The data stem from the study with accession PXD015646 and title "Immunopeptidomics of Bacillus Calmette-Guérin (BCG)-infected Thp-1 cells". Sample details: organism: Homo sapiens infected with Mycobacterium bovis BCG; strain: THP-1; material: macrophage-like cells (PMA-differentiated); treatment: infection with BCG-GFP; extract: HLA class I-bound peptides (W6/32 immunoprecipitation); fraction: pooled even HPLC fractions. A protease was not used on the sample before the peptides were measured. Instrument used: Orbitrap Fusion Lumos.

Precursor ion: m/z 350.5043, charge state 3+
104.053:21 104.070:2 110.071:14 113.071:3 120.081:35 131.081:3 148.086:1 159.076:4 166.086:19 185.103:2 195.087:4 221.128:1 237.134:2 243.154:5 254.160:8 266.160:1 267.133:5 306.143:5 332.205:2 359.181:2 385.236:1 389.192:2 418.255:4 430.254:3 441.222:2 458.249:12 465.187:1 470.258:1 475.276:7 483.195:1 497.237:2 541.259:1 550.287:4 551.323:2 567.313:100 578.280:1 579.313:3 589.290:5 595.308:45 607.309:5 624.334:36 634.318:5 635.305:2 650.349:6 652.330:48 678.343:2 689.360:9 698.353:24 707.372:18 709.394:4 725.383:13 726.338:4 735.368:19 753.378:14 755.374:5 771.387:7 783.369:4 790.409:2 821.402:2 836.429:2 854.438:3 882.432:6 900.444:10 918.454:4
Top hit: MPRFGHGTF
Posterior probability: 99%
Modified residues: none
Monoisotopic mass: 1048.4913 Da
Precursor error: -0.2 ppm
Matched intensity: 40%
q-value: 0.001
Source protein: Haloacid dehalogenase-like hydrolase domain-containing 5 (HDHD5, Q9BXW7)
Protein positions: 247-255
Annotated peaks: 104.053: imm(M); 110.071: imm(H); 120.081: imm(F); 166.086: y1; 267.133: y2; 306.143: y3-H2O; 458.249: int(PRFG); 589.290: b5; 595.308: int(PRFGH); 652.330: int(PRFGHG); 755.374: a7; 783.369: b7; 821.402: y7; 900.444: y8-H2O; 918.454: y8